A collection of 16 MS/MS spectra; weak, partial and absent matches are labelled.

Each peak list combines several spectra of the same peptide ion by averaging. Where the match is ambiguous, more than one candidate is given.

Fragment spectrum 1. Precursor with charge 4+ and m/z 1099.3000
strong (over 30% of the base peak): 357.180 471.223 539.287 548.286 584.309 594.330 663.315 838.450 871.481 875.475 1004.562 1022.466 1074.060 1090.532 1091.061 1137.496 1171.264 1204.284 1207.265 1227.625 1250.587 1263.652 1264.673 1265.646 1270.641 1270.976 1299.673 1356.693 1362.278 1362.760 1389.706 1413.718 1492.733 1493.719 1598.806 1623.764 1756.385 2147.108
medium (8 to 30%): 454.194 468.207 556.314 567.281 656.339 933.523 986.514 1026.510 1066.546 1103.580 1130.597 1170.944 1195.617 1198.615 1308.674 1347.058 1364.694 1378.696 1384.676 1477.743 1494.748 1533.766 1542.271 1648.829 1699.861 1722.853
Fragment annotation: b3 at 357.180, b4-NH3 at 454.194, b4 at 471.223, y4 at 548.286, a5 at 556.314, b5-NH3 at 567.281, b5 at 584.309, y5 at 663.315, y8 at 1022.466, y18++ at 1074.060, y19++ at 1130.597, y9 at 1137.496, y30+++ at 1171.264, b11 at 1198.615, y31+++ at 1204.284, y10 at 1250.587, y21++ at 1263.652, y33+++ at 1270.976, y34+++ at 1308.674, y23++ at 1356.693, y11 at 1378.696, y36+++ at 1389.706, y25++ at 1477.743, y12 at 1492.733, y12 isotope at 1493.719, y26-NH3++ at 1533.766, y26++ at 1542.271, y27++ at 1598.806, y13 at 1623.764, y14 at 1722.853, y30++ at 1756.385, y18 at 2147.108
Leading candidate: VQENIEAVN[Deamidated]TVLEEIDAHEIPTLLVMNKIDMLDDFEPR (0.99)
Molecular formula: C192H309N47O66S2; Backbone bonds with an ion: 22 of 37

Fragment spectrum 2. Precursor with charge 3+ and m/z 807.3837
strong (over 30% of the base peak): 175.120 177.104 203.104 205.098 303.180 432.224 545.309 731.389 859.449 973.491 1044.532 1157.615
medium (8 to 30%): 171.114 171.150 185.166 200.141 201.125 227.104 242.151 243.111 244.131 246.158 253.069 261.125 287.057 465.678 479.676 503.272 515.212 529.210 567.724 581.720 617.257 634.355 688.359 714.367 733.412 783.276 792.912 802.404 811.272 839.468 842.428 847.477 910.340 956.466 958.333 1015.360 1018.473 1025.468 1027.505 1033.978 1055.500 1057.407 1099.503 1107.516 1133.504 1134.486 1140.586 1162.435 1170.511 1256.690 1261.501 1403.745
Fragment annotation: b2 at 171.114, y1 at 175.120, y2 at 246.158, y4 at 503.272, y6 at 688.359, b7 at 714.367, y7 at 802.404, y9 at 1018.473, y10 at 1133.504
Leading candidate: VADDITVAPEYLDESNGQAWAR (0.90)
Molecular formula: C105H158N28O38; Backbone bonds with an ion: 9 of 21

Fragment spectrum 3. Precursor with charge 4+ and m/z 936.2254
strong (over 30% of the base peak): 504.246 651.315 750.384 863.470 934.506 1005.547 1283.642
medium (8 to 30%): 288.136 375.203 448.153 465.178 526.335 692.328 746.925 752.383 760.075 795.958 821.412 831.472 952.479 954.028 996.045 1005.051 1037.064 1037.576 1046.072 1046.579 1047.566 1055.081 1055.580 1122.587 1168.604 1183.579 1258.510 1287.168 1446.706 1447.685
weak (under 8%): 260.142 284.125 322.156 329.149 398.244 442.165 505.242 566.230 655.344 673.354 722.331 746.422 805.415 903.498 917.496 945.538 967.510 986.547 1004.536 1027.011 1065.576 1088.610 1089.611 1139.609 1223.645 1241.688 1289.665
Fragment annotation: internal TW-CO at 260.142, internal TW at 288.136, y3 at 375.203, internal YDY at 442.165, internal WYD at 465.178, y4 at 504.246, internal VFEE at 505.242, internal TWYD at 566.230, y5 at 651.315, b14++ at 746.925, y6 at 750.384, y7 at 863.470, y8 at 934.506, b20-H2O++ at 996.045, b20++ at 1005.051, y9 at 1005.547, b21-H2O++ at 1046.579, b21++ at 1055.580, b22-H2O++ at 1139.609, y10 at 1168.604, y11 at 1283.642, y12 at 1446.706, y12 isotope at 1447.685
Leading candidate: VALN[Deamidated]KPDVAGLYHLVASGTTTWYDYAALVFEEAR (0.90)
Molecular formula: C173H257N41O52; Backbone bonds with an ion: 13 of 33

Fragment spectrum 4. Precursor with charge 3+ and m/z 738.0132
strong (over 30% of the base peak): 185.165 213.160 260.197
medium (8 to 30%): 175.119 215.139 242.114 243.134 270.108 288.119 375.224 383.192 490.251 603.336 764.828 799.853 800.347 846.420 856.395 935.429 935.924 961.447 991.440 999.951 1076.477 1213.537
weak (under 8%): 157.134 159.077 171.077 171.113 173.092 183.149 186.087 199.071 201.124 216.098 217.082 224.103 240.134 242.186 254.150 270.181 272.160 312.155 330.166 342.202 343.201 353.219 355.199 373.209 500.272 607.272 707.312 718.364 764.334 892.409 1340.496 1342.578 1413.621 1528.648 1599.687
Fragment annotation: internal SA at 159.077, a2 at 185.165, internal ES-H2O at 199.071, b2 at 213.160, internal LE-CO at 215.139, internal ES at 217.082, y2-H2O at 242.186, internal LE at 243.134, internal SAI-H2O at 254.150, y2 at 260.197, internal ESA-H2O at 270.108, internal SAI at 272.160, internal ESA at 288.119, internal LES-H2O at 312.155, internal LES at 330.166, b3 at 342.202, internal SAIA at 343.201, y3 at 375.224, y4 at 490.251, b5 at 500.272, y5 at 603.336, y11++ at 607.272, y13++ at 707.312, y6 at 718.364, y14++ at 764.828, y15++ at 800.347, y8 at 846.420, y17++ at 892.409, y18++ at 935.924, y9 at 961.447, y19-H2O++ at 991.440, y10 at 1076.477, y11 at 1213.537, y12 at 1342.578, y13 at 1413.621, y14 at 1528.648, y15 at 1599.687
Leading candidate: VLESAIAN[Deamidated]AEHN[Deamidated]DGADIDDLK (0.99)
Molecular formula: C92H146N24O39; Backbone bonds with an ion: 17 of 20

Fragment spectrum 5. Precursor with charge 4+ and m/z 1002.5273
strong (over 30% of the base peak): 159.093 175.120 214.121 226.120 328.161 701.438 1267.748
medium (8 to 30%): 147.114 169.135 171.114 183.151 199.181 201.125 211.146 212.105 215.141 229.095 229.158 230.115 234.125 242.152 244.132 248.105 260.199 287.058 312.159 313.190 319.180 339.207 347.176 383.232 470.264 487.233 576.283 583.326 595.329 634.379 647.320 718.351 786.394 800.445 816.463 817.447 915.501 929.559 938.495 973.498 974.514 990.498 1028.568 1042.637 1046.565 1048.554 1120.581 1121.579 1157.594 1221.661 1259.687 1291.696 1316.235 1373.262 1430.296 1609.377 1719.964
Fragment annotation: immonium W at 159.093, y1 at 175.120, b2 at 214.121, b3 at 328.161, internal PQL at 339.207, internal QLID at 470.264, y11++ at 634.379, y6 at 701.438, y7 at 816.463, y8 at 929.559, y9 at 1042.637, y22++ at 1259.687, y11 at 1267.748, y23++ at 1316.235, y25++ at 1430.296, y29++ at 1609.377, y15 at 1719.964
Leading candidate: VNNFWETSGLN[Deamidated]ILETLARLDHESVPQLIDNLLSVR (0.85)
Molecular formula: C178H284N48O57; Backbone bonds with an ion: 13 of 34

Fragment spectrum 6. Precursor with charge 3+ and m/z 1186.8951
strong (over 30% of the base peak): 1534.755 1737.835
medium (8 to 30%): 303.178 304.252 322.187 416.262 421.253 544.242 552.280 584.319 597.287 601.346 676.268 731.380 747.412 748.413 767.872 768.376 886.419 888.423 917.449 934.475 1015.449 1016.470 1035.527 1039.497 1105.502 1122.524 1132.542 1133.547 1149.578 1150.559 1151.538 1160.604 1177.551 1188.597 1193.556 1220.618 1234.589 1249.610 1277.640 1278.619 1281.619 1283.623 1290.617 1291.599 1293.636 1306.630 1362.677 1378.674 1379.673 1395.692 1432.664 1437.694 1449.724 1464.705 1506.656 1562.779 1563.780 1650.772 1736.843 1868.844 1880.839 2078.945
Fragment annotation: y2 at 322.187, y3 at 421.253, y4 at 584.319, y5 at 731.380, y12++ at 768.376, b8 at 888.423, y6 at 917.449, y17-NH3++ at 1039.497, b10-NH3 at 1105.502, b10 at 1122.524, y8 at 1133.547, b11 at 1193.556, y9 at 1234.589, y10 at 1291.599, b12 at 1306.630, y25++ at 1449.724, b14 at 1464.705, y13 at 1650.772, y14 at 1737.835
Leading candidate: VGM[Oxidation]TQQQVAYALGTPLM[Oxidation]SDPFGTN[Deamidated]TWFYVFR (0.99)
Molecular formula: C163H236N38O48S2; Backbone bonds with an ion: 17 of 30

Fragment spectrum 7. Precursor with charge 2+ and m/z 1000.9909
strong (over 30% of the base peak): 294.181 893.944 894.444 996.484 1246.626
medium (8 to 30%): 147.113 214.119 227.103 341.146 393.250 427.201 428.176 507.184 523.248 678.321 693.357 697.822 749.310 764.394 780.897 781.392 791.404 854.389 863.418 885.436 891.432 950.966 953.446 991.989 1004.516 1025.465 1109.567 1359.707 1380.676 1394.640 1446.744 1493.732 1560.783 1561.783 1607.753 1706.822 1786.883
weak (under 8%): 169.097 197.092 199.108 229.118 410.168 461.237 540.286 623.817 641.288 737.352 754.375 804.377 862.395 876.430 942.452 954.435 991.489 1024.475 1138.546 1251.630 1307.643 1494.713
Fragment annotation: y1 at 147.113, b2-NH3 at 197.092, internal PE-CO at 199.108, b2 at 214.119, internal PE at 227.103, internal EV at 229.118, y2 at 294.181, internal NPE at 341.146, y3 at 393.250, y11++ at 623.817, y6 at 693.357, b7-H2O at 737.352, y7 at 764.394, y14++ at 781.392, y16-H2O++ at 885.436, y16++ at 894.444, y17-H2O++ at 942.452, precursor-H2O++ at 991.989, y9 at 996.484, y10 at 1109.567, y11 at 1246.626, y12 at 1359.707, y13 at 1446.744, y14 at 1561.783
Leading candidate: VNPEN[Deamidated]SIHLTMAGNEVFK (0.80); or VN[Deamidated]PENSIHLTMAGNEVFK (0.20)
The site of the modification is ambiguous.

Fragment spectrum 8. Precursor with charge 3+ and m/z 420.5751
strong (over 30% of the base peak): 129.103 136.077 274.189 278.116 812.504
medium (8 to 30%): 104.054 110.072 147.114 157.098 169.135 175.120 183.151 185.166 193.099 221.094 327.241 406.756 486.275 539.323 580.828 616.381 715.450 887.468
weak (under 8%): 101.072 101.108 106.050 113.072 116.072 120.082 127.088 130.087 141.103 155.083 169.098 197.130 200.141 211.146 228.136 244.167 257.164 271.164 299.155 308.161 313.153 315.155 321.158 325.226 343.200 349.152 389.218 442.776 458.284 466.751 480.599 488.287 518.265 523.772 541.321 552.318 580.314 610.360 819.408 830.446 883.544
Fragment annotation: immonium K at 101.108, a2 at 129.103, immonium Y at 136.077, internal AP-CO at 141.103, b2 at 157.098, internal AP at 169.098, internal PV-CO at 169.135, y1 at 175.120, internal GY-CO at 193.099, internal PV at 197.130, internal GY at 221.094, y2-NH3 at 257.164, y2 at 274.189, internal GGY at 278.116, internal PVK at 325.226, internal VKV at 327.241, internal KVD at 343.200, internal GGYA at 349.152, y3 at 389.218, y7++ at 406.756, y4 at 488.287, internal PVKVD at 539.323, y10++ at 552.318, y11++ at 580.828, y5 at 616.381, y6 at 715.450, y7 at 812.504, y8 at 883.544
Leading candidate: VGGYAPVKVDVR (0.99)
Molecular formula: C57H94N16O16; Backbone bonds with an ion: 10 of 11

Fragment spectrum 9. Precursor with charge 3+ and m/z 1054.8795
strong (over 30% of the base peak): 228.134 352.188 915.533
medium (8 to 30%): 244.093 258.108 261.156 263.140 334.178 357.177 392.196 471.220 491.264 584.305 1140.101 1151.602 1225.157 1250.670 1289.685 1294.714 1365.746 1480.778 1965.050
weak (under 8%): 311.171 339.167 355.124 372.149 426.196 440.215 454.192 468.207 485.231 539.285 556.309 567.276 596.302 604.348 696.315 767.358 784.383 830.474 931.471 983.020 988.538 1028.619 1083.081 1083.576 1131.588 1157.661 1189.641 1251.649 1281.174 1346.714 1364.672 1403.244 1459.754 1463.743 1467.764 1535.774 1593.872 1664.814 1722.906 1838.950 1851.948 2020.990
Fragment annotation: b2 at 228.134, internal EN at 244.093, internal QE at 258.108, y2 at 261.156, b3-H2O at 339.167, b3 at 357.177, internal QEN at 372.149, y3 at 392.196, b4-NH3 at 454.192, b4 at 471.220, internal QENI at 485.231, y4 at 491.264, a5 at 556.309, b5-NH3 at 567.276, b5 at 584.305, y5 at 604.348, b6-NH3 at 696.315, b7-NH3 at 767.358, b7 at 784.383, y8 at 915.533, y17++ at 983.020, y9 at 1028.619, y19++ at 1083.081, y19++ isotope at 1083.576, y20-H2O++ at 1131.588, y10 at 1157.661, y23-H2O++ at 1281.174, y11 at 1294.714, y24++ at 1346.714, y12 at 1365.746, y13-NH3 at 1463.743, y13 at 1480.778, y14 at 1593.872, y15 at 1722.906, y16 at 1851.948, y17 at 1965.050
Leading candidate: VQENIEAVN[Deamidated]TVLEEIDAHEIPTLLVMNK (0.80); or VQEN[Deamidated]IEAVNTVLEEIDAHEIPTLLVMNK (0.15)
The site of the modification is ambiguous.

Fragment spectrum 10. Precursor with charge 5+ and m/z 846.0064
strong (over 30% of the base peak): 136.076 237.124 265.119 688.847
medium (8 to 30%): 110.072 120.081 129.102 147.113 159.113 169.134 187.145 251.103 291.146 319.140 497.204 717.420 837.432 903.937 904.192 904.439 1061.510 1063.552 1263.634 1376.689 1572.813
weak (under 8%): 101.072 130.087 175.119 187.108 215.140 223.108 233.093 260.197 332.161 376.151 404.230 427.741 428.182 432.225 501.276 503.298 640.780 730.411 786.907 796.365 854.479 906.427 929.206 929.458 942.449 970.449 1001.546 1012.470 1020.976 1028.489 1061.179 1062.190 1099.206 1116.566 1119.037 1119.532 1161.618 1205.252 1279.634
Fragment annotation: immonium H at 110.072, immonium F at 120.081, y1-H2O at 129.102, y1-NH3 at 130.087, immonium Y at 136.076, y1 at 147.113, internal SV-CO at 159.113, internal SV at 187.108, y3++ at 187.145, internal YS-CO at 223.108, internal YS-H2O at 233.093, a2 at 237.124, internal YS at 251.103, y2 at 260.197, b2 at 265.119, internal GGGF at 319.140, internal PYD at 376.151, y8++ at 427.741, b3 at 428.182, b4-H2O at 497.204, y9++ at 501.276, y12++ at 688.847, y7 at 717.420, y14++ at 786.907, y15++ at 837.432, y8 at 854.479, y9 at 1001.546, y28+++ at 1061.179, y28+++ isotope at 1061.510, y10 at 1116.566, y11 at 1279.634, y12 at 1376.689, y14 at 1572.813
Leading candidate: TYYSVGGGFIVEEEHFGLSHDVETPVPYDFHSAGELLK (0.90)
Molecular formula: C195H277N45O61; Backbone bonds with an ion: 14 of 37

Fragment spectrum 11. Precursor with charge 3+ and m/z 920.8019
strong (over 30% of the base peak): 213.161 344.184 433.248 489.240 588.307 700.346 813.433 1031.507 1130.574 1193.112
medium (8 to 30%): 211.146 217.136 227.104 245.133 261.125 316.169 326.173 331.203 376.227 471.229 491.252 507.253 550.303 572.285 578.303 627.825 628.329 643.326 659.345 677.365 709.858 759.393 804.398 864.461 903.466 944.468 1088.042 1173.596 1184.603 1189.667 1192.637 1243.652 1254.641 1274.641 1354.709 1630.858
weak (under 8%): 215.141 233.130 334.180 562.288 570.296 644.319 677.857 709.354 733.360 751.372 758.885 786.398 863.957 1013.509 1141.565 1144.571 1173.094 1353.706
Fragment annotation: internal PI at 211.146, b2 at 213.161, internal ML-CO at 217.136, internal YP-CO at 233.130, internal ML at 245.133, internal YP at 261.125, b3 at 376.227, y4 at 572.285, b11-H2O++ at 628.329, y5 at 643.326, y5 isotope at 644.319, y12-H2O++ at 677.857, y6 at 700.346, b13++ at 759.393, y7 at 813.433, y8 at 944.468, b9-NH3 at 1013.509, y9 at 1031.507, y19++ at 1088.042, y10 at 1130.574, y20++ at 1144.571, y21-NH3++ at 1184.603, y21++ at 1193.112, y11 at 1243.652, y22++ at 1274.641, y12-H2O at 1354.709, b14 at 1630.858
Leading candidate: VLYPINSKDKN[Deamidated]DEIVSMLGASYFR (0.50); or VLYPIN[Deamidated]SKDKNDEIVSMLGASYFR (0.45)
The site of the modification is ambiguous.

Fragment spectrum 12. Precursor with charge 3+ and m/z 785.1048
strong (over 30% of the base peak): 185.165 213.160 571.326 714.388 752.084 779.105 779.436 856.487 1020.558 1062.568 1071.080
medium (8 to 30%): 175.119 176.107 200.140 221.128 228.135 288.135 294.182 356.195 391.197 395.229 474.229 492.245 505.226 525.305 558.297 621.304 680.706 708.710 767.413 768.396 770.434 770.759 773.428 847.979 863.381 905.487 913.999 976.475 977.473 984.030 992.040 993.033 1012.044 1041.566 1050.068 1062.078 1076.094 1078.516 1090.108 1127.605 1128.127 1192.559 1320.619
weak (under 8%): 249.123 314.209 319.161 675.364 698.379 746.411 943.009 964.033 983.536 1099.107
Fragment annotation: y1 at 175.119, a2 at 185.165, b2 at 213.160, b3 at 314.209, y9++ at 525.305, y19+++ at 680.706, y20+++ at 714.388, y21+++ at 752.084, precursor-H2O+++ at 779.105, precursor-NH3+++ at 779.436, y15-NH3++ at 847.979, y15++ at 856.487, y16-NH3++ at 905.487, y16++ at 913.999, y18-NH3++ at 983.536, y18-NH3++ isotope at 984.030, y18++ at 992.040, y19-NH3++ at 1012.044, y19++ at 1020.558, y20-H2O++ at 1062.078, y20-NH3++ at 1062.568, y20++ at 1071.080, b21++ at 1090.108
Leading candidate: VLTGGVDANALHRPKRFFGAAR (0.90)
Molecular formula: C105H169N35O27; Backbone bonds with an ion: 8 of 21

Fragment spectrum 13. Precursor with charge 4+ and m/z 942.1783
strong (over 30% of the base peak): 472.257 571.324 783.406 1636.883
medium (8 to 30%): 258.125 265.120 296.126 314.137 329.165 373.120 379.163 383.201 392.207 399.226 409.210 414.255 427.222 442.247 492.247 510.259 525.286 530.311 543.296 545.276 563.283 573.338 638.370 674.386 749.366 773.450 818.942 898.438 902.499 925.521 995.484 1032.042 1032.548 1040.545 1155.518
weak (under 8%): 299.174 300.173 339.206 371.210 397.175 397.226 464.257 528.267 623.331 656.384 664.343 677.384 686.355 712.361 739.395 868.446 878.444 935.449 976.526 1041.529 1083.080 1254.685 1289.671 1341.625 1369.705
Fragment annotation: internal AW at 258.125, b2 at 265.120, internal NIA at 299.174, internal IAW at 371.210, internal C[Carbamidomethyl]PD at 373.120, b3 at 379.163, y7-H2O++ at 383.201, y7++ at 392.207, internal PDVP at 409.210, a4 at 464.257, y4 at 472.257, b4 at 492.247, b5-H2O at 545.276, b5 at 563.283, y5 at 571.324, y6 at 686.355, b6 at 749.366, y7 at 783.406, y8 at 898.438, b7 at 935.449, y9 at 995.484, y10 at 1155.518, y12 at 1341.625
Leading candidate: TYNIAWWGNN[Deamidated]YYDVNELGHISVC[Carbamidomethyl]PDPDVPEAR (0.35); or TYNIAWWGN[Deamidated]NYYDVNELGHISVC[Carbamidomethyl]PDPDVPEAR (0.30); or TYNIAWWGNNYYDVN[Deamidated]ELGHISVC[Carbamidomethyl]PDPDVPEAR (0.25)
The site of the modification is ambiguous.

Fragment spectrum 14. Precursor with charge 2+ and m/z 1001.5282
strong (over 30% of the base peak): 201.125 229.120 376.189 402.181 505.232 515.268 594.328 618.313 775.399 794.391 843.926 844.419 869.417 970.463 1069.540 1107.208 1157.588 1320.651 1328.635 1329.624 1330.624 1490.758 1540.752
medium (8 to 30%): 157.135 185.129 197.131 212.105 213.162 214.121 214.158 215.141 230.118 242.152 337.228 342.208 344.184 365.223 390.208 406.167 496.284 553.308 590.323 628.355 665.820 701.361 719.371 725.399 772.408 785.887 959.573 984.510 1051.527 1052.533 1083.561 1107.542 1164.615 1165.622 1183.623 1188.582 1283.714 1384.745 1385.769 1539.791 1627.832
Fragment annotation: y2-H2O at 185.129, a2 at 201.125, internal SAA-H2O at 212.105, b2 at 229.120, internal SAA at 230.118, internal EIT at 344.184, b3 at 376.189, internal FEI at 390.208, internal EFE at 406.167, b4 at 505.232, a5 at 590.323, b5 at 618.313, b6-H2O at 701.361, b6 at 719.371, b16++ at 794.391, b17++ at 843.926, b17++ isotope at 844.419, y14 at 1283.714, y15 at 1384.745, y15 isotope at 1385.769
Leading candidate: VEFEITN[Deamidated]GAKGPSAANVIAL (0.55); or VEFEITNGAKGPSAAN[Deamidated]VIAL (0.35)
The site of the modification is ambiguous.

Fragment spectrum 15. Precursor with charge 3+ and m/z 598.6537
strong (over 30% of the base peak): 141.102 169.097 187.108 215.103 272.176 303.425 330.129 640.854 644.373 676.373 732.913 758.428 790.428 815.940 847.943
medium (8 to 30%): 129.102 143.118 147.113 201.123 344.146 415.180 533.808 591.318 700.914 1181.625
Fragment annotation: y1-H2O at 129.102, y1 at 147.113, a2 at 187.108, b2 at 215.103, b3 at 330.129, internal DDL at 344.146, internal DDLA at 415.180, y8++ at 533.808, y9++ at 591.318, y10++ at 640.854, y11-CH4SO++ at 644.373, y11++ at 676.373, y12-CH4SO++ at 700.914, y12++ at 732.913, y13-CH4SO++ at 758.428, y13++ at 790.428, y14-CH4SO++ at 815.940, y14++ at 847.943, y9 at 1181.625
Leading candidate: VDDLAVDLVERFM[Oxidation]KK (0.99)
Molecular formula: C79H132N20O25S; Backbone bonds with an ion: 8 of 14

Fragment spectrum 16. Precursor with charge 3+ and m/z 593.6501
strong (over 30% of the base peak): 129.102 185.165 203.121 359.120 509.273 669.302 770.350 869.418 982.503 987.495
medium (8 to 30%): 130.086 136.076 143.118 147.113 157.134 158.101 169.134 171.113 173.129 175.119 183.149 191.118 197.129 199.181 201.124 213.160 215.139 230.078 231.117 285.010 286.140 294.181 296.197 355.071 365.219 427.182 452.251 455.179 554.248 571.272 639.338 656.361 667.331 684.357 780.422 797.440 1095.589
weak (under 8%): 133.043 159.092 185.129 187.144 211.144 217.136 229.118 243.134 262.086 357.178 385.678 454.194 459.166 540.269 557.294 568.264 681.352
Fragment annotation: y1-H2O at 129.102, y1-NH3 at 130.086, immonium C(cam) at 133.043, y1 at 147.113, internal VT-CO at 173.129, a2 at 185.165, internal VT at 201.124, b2 at 213.160, internal EI-CO at 215.139, internal LN[Deamidated] at 229.118, internal N[Deamidated]N at 230.078, internal EI at 243.134, internal TC[Carbamidomethyl] at 262.086, y2 at 294.181, internal NEI at 357.178, internal N[Deamidated]NE at 359.120, y3 at 365.219, y7++ at 385.678, y4 at 452.251, y5 at 509.273, b5-NH3 at 554.248, b5 at 571.272, a6 at 656.361, b6-NH3 at 667.331, y6 at 669.302, b6 at 684.357, y7 at 770.350, b7-NH3 at 780.422, b7 at 797.440, y8 at 869.418, y9 at 982.503, y10 at 1095.589
Leading candidate: VLN[Deamidated]NEIILVTC[Carbamidomethyl]GSAFK (0.75); or VLNN[Deamidated]EIILVTC[Carbamidomethyl]GSAFK (0.25)
The site of the modification is ambiguous.

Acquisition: The sample was taken from Escherichia coli. Fragmentation was carried out by HCD.